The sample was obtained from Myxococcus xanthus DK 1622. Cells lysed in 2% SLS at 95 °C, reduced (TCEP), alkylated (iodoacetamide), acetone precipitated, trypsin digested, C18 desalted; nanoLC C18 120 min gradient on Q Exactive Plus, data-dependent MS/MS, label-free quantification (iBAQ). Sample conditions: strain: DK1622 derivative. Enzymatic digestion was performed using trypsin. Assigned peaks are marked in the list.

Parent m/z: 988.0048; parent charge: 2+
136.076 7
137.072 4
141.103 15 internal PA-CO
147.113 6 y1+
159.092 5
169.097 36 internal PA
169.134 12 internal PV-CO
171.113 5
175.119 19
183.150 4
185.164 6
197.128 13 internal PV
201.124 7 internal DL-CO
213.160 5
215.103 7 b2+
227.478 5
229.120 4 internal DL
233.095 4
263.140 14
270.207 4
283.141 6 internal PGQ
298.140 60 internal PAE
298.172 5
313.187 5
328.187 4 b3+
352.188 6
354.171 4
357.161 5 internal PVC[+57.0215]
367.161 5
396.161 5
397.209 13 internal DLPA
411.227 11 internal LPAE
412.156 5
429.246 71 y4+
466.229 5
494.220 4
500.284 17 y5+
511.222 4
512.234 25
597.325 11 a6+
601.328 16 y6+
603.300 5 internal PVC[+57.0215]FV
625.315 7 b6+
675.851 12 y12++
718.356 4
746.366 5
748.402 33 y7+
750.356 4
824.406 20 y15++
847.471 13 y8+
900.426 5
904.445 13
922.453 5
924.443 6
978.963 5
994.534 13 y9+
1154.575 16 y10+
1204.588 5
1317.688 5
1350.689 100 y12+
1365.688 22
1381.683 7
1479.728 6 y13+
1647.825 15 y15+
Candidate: VDLPAEPVC[+57.0215]FVFTAPGQK
Certainty: very strong, 99%
Chemical formula: C91H139N21O26S
Theoretical neutral mass: 1973.9921 Da
Precursor error: +1.5 ppm
Share of listed intensity explained: 70%
From protein: Type VI secretion-associated protein (MXAN_4805, Q1D307)
Location: 49-66
Organism: Myxococcus xanthus
Neutral mass: 1973.995 Da
Order not fixed by the main ion series: V1-D2, P4-A5, P7-V8, P15-Q17